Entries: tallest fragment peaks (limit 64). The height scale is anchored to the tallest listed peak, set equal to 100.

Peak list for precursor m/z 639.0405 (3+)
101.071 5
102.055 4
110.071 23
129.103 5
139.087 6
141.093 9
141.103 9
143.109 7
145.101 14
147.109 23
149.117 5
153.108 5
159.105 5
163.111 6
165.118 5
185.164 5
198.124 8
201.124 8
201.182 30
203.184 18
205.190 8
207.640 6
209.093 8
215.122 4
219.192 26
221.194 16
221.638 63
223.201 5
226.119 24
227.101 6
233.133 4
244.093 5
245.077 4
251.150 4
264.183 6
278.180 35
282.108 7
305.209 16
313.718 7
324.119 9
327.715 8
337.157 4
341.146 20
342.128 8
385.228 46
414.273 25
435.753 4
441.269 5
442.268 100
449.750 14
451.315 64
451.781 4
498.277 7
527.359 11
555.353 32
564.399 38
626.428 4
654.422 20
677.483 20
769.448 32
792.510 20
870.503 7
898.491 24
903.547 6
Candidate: [iTRAQ8plex]-HLVDEPQN[Deamidated]LIK[iTRAQ8plex] [0.99]
Mods: an iTRAQ 8-plex tag on the N-terminus, deamidation on N8 and an iTRAQ 8-plex tag on K11
Monoisotopic mass: 1914.1036 Da
Precursor error: -2.0 ppm
Bond coverage: 10 of 10
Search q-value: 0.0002
Precursor neutral mass: 1914.100 Da
Fragment ions:
101.071 5 immonium Q
102.055 4 immonium E
110.071 23 immonium H
129.103 5 none
139.087 6 none
141.093 9 none
141.103 9 none
143.109 7 none
145.101 14 none
147.109 23 none
149.117 5 none
153.108 5 none
159.105 5 none
163.111 6 none
165.118 5 none
185.164 5 none
198.124 8 internal PQ-CO
201.124 8 none
201.182 30 none
203.184 18 none
205.190 8 none
207.640 6 none
209.093 8 internal EP-H2O
215.122 4 none
219.192 26 none
221.194 16 none
221.638 63 b1++
223.201 5 none
226.119 24 internal PQ
227.101 6 internal EP
233.133 4 none
244.093 5 internal QN[Deamidated]
245.077 4 internal DE
251.150 4 none
264.183 6 none
278.180 35 b2++
282.108 7 none
305.209 16 whole tag
313.718 7 none
324.119 9 internal DEP-H2O
327.715 8 b3++
337.157 4 none
341.146 20 internal PQN[Deamidated]
342.128 8 internal DEP
385.228 46 b4++
414.273 25 a1
435.753 4 none
441.269 5 none
442.268 100 b1
449.750 14 b5++
451.315 64 y1
451.781 4 none
498.277 7 b6++
527.359 11 a2
555.353 32 b2
564.399 38 y2
626.428 4 a3
654.422 20 b3
677.483 20 y3
769.448 32 b4
792.510 20 y4
870.503 7 none
898.491 24 b5
903.547 6 y5-NH3

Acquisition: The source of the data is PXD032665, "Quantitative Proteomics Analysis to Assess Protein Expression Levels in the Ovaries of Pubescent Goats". Sample source (organism): Capra hircus. Recorded for this sample: strain: Anhui white goat; material: ovary; itraq mix: prepubertal and pubertal ovaries. Cleaved with trypsin. What were the spectra measured on? Q Exactive HF.